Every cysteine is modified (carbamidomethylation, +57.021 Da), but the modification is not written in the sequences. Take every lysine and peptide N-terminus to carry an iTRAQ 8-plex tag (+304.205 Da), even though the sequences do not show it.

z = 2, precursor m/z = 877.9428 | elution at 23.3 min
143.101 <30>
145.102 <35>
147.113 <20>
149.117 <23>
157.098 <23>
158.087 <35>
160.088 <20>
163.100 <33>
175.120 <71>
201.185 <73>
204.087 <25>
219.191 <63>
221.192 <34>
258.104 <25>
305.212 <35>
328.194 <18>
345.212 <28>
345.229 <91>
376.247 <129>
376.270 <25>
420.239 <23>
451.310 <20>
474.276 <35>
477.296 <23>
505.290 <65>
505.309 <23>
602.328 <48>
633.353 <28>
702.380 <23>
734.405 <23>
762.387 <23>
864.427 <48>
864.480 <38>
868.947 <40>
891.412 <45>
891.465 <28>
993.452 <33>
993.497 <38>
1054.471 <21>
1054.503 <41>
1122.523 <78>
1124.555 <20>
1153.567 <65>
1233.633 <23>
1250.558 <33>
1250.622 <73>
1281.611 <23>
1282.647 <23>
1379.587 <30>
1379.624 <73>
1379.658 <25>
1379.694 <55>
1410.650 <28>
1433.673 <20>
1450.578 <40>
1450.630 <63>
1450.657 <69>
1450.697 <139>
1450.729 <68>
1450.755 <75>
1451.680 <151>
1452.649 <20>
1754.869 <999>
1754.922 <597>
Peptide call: AEQEEYVQEGIR, 0.99
PTMs: only the fixed ones
Molecular formula: C68[13C]7H119N20[15N]O27
Monoisotopic mass: 1753.8789 Da
Precursor mass error: -4.5 ppm
Share of listed intensity explained: 24%
Bonds covered: 9 of 11
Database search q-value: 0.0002
Neutral mass: 1753.871 Da
Fragment annotation: 175.12 [y1], 305.21 [intact tag], 328.19 [y3-NH3], 345.23 [y3], 376.25 [b1], 474.28 [y4], 477.30 [a2], 505.29 [b2], 602.33 [y5], 633.35 [b3], 762.39 [b4], 868.95 [parent-H2O++], 993.50 [y8], 1054.50 [b6], 1122.52 [y9], 1153.57 [b7], 1250.62 [y10], 1281.61 [b8], 1379.66 [y11], 1410.65 [b9], 1450.66 [b10-NH3]

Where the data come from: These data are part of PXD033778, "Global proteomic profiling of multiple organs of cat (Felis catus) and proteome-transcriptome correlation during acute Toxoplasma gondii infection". The analysed material came from Felis catus. Sample conditions: time: 7 days post-infection. Digestion was done with trypsin. Instrument | TripleTOF 5600.